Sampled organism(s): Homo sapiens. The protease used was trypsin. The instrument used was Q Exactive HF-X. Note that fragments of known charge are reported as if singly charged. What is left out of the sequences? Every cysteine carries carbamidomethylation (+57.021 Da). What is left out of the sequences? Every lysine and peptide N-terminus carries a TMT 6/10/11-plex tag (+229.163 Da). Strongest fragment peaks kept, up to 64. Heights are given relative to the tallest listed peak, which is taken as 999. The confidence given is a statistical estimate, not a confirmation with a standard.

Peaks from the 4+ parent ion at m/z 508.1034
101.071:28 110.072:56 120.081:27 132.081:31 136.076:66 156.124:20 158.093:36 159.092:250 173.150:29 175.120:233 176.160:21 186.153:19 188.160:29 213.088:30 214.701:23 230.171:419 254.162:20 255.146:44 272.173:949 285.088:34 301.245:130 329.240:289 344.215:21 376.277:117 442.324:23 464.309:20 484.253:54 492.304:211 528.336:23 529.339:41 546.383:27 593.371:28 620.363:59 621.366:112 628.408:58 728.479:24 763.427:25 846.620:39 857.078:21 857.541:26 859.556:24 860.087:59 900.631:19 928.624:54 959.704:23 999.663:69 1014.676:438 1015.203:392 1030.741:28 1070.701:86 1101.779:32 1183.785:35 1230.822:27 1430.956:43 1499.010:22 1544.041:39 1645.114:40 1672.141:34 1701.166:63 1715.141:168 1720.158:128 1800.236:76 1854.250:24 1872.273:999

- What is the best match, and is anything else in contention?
  - VIKEAAILKK	0.99

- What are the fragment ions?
  * 230.171 = whole tag
* 301.245 = a1
* 329.240 = b1
* 376.277 = y1
* 442.324 = b2
* 846.620 = y3
* 900.631 = a4
* 928.624 = b4
* 959.704 = y4
* 999.663 = b5
* 1015.203 = parent(2+)
* 1030.741 = y5
* 1070.701 = b6
* 1101.779 = y6
* 1183.785 = b7
* 1230.822 = y7
* 1701.166 = y9

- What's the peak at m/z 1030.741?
  m/z 1030.741 is identified as y5, representing the last 5 residues (AILKK), charge 1+.

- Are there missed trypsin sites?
  Yes: after K3 and K9 (2 in all).

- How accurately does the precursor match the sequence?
  The expected m/z is 508.1034, making the error -0.1 ppm.